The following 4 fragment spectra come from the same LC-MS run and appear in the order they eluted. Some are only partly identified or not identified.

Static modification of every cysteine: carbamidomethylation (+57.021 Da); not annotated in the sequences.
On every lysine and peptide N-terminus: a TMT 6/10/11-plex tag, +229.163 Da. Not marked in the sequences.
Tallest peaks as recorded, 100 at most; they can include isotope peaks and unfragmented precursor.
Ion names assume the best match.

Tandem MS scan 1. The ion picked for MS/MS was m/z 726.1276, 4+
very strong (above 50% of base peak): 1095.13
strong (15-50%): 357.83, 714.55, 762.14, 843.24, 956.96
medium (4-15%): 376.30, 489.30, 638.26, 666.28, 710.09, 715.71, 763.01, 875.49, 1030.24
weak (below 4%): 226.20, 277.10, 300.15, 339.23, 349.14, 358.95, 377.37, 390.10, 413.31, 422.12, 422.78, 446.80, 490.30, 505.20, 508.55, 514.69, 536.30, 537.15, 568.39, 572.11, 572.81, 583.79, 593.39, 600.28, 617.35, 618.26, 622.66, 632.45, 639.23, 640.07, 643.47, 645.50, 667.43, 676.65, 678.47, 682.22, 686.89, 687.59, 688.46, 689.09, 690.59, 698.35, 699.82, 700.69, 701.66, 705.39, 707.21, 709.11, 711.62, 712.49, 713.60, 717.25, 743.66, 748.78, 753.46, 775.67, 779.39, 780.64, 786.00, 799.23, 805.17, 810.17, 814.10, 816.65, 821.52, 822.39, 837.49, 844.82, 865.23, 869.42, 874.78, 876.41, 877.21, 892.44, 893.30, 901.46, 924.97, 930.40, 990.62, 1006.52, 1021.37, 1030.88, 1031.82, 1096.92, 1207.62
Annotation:
376.30 → y1 +K
489.30 → y2 +I
714.55 → y4 +PQ
357.83 → y4++
843.24 → y5 +E
690.59 → y9++
762.14 → b11++
874.78 → b13++ +PE
956.96 → b14++ +Y
1030.24 → b15++ +F
377.37 → y1 isotope
490.30 → y2 isotope
715.71 → y4 isotope
Assignment: DIAEPHIPCLM[Oxidation]PEYFEPQIK, probability 99%
Precursor mass error: -1.6 ppm | Observed mass: 2900.481 Da

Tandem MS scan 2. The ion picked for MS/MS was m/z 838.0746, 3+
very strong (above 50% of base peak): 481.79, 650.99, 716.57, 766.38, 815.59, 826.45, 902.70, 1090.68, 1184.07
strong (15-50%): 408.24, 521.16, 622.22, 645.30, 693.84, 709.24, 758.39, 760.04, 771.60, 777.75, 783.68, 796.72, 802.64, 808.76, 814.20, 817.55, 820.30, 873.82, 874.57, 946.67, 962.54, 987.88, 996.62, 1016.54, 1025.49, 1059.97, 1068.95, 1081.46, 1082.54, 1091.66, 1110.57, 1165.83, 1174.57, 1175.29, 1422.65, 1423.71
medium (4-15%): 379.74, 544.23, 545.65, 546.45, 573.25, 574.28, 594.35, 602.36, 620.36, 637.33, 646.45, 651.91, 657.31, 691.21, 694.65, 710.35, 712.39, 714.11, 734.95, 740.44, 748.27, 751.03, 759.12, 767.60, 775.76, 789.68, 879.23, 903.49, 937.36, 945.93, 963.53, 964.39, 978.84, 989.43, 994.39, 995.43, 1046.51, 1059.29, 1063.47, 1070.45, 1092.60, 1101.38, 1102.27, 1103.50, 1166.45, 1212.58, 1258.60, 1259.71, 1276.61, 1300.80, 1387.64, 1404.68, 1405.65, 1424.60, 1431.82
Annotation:
521.16 → y6
622.22 → y7 +T
709.24 → y8 +S
766.38 → y9 +G
994.39 → y11 +DL
1081.46 → y12 +S
1212.58 → y13 +M
1422.65 → y15 +PL
645.30 → b4
758.39 → b5 +L
815.59 → b6 +G
962.54 → b7 +F
1090.68 → b8 +Q
1300.80 → b10 +PL
1431.82 → b11 +M
716.57 → b11++
760.04 → b12++ +S
817.55 → b13++ +D
873.82 → b14++ +L
902.70 → b15++ +G
945.93 → b16++ +S
996.62 → b17++ +T
1025.49 → b18++ +G
1068.95 → b19++ +S
1184.07 → b21++ +TE
691.21 → y8-H2O
748.27 → y9-H2O
1063.47 → y12-H2O
740.44 → b5-H2O
751.03 → b12-H2O++
646.45 → b4 isotope
710.35 → y8 isotope
963.53 → b7 isotope
995.43 → y11 isotope
1082.54 → y12 isotope
1091.66 → b8 isotope
1423.71 → y15 isotope
Assignment: DATQLGFQPLMSDLGSTGSTEGA, probability 99%
Precursor mass error: +0.7 ppm | Observed mass: 2511.202 Da

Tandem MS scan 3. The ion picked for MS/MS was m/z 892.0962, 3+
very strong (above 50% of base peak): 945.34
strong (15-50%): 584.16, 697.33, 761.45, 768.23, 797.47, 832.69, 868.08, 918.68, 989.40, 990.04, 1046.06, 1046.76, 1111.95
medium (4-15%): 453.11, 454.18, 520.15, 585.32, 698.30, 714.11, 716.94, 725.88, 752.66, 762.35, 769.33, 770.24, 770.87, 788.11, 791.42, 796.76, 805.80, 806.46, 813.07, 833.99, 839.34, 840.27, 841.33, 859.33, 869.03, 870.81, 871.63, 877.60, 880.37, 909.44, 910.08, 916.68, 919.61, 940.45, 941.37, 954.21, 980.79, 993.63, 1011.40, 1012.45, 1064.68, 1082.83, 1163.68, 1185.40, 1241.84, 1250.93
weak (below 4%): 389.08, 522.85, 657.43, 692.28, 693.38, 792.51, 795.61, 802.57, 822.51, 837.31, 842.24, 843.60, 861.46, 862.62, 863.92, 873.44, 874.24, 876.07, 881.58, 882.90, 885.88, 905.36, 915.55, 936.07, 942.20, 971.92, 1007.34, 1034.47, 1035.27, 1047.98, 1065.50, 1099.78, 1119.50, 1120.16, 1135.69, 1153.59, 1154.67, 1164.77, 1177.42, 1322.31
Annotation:
453.11 → y3 +MM[Oxidation]R
584.16 → y4 +M
697.33 → y5 +I
768.23 → y6 +A
839.34 → y7 +A
940.45 → y8 +T
1011.40 → y9 +A
1153.59 → y11 +AA
692.28 → b4
791.42 → b5 +V
905.36 → b6 +N
1034.47 → b7 +E
761.45 → b12++
796.76 → b13++ +A
832.69 → b14++ +A
868.08 → b15++ +A
918.68 → b16++ +T
989.40 → b18++ +AA
1046.06 → b19++ +I
1111.95 → b20++ +M
1250.93 → b22++ +MM[Oxidation]
716.94 → b11-H2O++
909.44 → b16-H2O++
454.18 → y3 isotope
585.32 → y4 isotope
698.30 → y5 isotope
769.33 → y6 isotope
792.51 → b5 isotope
840.27 → y7 isotope
941.37 → y8 isotope
1012.45 → y9 isotope
1035.27 → b7 isotope
Assignment: SFVEVNEEGTEAAAATAAIMMM[Oxidation]R, probability 35% / SFVEVNEEGTEAAAATAAIMM[Oxidation]MR, probability 35% / SFVEVNEEGTEAAAATAAIM[Oxidation]MMR, probability 25%
Localization is not certain.
Observed mass: 2673.267 Da

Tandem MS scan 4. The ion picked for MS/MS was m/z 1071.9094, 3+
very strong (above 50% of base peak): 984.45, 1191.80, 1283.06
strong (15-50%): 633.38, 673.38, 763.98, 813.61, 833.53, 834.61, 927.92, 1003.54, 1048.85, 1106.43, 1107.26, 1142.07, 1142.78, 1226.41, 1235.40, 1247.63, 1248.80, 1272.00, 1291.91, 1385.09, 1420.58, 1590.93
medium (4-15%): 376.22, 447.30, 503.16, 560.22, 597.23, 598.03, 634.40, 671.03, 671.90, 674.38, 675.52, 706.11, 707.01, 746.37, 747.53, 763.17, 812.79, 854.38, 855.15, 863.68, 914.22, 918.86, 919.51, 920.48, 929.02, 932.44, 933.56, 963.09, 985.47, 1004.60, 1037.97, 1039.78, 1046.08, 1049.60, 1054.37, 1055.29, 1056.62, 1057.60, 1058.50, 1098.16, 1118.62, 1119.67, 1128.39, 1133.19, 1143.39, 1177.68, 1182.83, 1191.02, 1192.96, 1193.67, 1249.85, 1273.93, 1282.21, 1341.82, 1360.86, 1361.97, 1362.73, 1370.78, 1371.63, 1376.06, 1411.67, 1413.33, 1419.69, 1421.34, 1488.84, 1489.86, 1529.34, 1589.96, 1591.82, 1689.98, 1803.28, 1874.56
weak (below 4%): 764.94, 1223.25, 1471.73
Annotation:
376.22 → y1 +K
447.30 → y2 +A
633.38 → y3 +W
746.37 → y4 +L
833.53 → y5 +S
932.44 → y6 +V
1003.54 → y7 +A
1118.62 → y8 +D
1247.63 → y9 +E
1360.86 → y10 +I
1488.84 → y11 +Q
1589.96 → y12 +T
503.16 → b2 +CL
560.22 → b3 +G
673.38 → b4 +I
1056.62 → b8
1193.67 → b9 +H
597.23 → b9++
671.03 → b10++ +F
1411.67 → b11 +A
812.79 → b13++ +NV
863.68 → b14++ +T
927.92 → b15++ +Q
984.45 → b16++ +I
1048.85 → b17++ +E
1106.43 → b18++ +D
1142.07 → b19++ +A
1191.02 → b20++ +V
1419.69 → b24++
1471.73 → y11-NH3
1282.21 → b22-H2O++
634.40 → y3 isotope
674.38 → b4 isotope
747.53 → y4 isotope
834.61 → y5 isotope
1004.60 → y7 isotope
1361.97 → y10 isotope
Assignment: CLGIPNTAHFANVTQIEDAVSLWAK, probability 99%
Precursor mass error: +0.2 ppm | Observed mass: 3212.706 Da

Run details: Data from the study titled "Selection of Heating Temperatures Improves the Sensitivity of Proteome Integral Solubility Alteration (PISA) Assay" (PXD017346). The sample analysed here came from Homo sapiens. Sample conditions: material: cell line lysate. Digestion of the proteins employed trypsin. Spectra were recorded on Orbitrap Fusion using CID fragmentation. Fragment masses are of low resolution, good to about 0.5 m/z.